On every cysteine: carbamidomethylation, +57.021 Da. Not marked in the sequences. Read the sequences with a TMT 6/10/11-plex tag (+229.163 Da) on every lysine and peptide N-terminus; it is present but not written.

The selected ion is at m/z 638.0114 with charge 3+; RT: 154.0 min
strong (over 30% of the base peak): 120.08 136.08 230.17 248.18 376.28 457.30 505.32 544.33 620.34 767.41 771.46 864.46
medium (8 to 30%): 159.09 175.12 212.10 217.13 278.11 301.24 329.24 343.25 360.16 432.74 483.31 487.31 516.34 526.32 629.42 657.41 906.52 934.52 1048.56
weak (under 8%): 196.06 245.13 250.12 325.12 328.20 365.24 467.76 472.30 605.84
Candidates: {"VQSINYNPFDQ[Deamidated]K": "99%"}
Formula: C81[13C]8H136N18[15N]2O26
Precursor mass error: -1.0 ppm
Bonds covered: 11 of 11
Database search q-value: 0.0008
Protein match: Olfactomedin-4 (OLFM4, Q6UX06)
Protein positions: 478-489
Species: Homo sapiens
Matched peaks: 230.17: cleaved tag; 771.46: b5; 544.33: b3; 136.08: imm(Y); 620.34: y3; 376.28: y1; 505.32: y2; 864.46: y5; 120.08: imm(F); 767.41: y4; 457.30: b2; 657.41: b4; 329.24: b1; 934.52: b6; 217.13: int. PF-CO; 1048.56: b7; 526.32: b3-H2O; 629.42: a4; 432.74: y5++; 516.34: a3; 906.52: a6; 487.31: y2-H2O; 360.16: int. PFD; 278.11: int. NY; 212.10: int. NP; 301.24: a1; 245.13: int. PF; 250.12: int. NY-CO

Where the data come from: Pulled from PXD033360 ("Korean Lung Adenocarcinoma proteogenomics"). Taxon: Homo sapiens. Cryo-pulverized tissue lysed in 8 M urea, reduced, alkylated, LysC/trypsin digested, TMT 10-plex labelled, high-pH reversed-phase fractionated (24 fractions), nanoLC C18 50 cm, 180 min gradient, Q Exactive DDA HCD. The sample: material: lung tissue; clinical group: never-smoker lung adenocarcinoma without EGFR or ALK alteration; extract: tryptic peptides, high-pH reversed-phase fraction, global proteome; fraction: 24. Proteolysis: trypsin. Instrument and fragmentation method: Q Exactive, HCD.